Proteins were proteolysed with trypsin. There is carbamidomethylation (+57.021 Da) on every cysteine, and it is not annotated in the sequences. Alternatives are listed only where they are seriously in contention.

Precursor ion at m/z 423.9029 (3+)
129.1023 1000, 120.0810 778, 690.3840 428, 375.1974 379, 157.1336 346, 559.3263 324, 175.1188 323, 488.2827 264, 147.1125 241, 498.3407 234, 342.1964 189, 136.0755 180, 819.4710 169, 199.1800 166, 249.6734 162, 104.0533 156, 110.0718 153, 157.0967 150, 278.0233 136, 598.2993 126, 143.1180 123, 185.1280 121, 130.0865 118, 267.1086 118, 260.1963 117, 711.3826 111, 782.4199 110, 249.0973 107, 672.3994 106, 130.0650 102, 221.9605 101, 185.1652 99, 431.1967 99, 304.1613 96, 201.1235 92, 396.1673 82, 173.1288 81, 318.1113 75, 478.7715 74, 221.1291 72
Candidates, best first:
#1 ALEHFLALAER 0.99
Formula: C58H92N16O16
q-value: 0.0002
Order not fixed by the main ion series: A1-L2
Assignments: 110.0718 -> immonium H | 120.0810 -> immonium F | 157.1336 -> a2 | 175.1188 -> y1 | 185.1280 -> b2 | 249.0973 -> int. EH-H2O | 267.1086 -> int. EH | 304.1613 -> y2 | 375.1974 -> y3 | 478.7715 -> y8^2+ | 488.2827 -> y4 | 598.2993 -> b5 | 672.3994 -> y6 | 711.3826 -> b6 | 782.4199 -> b7 | 819.4710 -> y7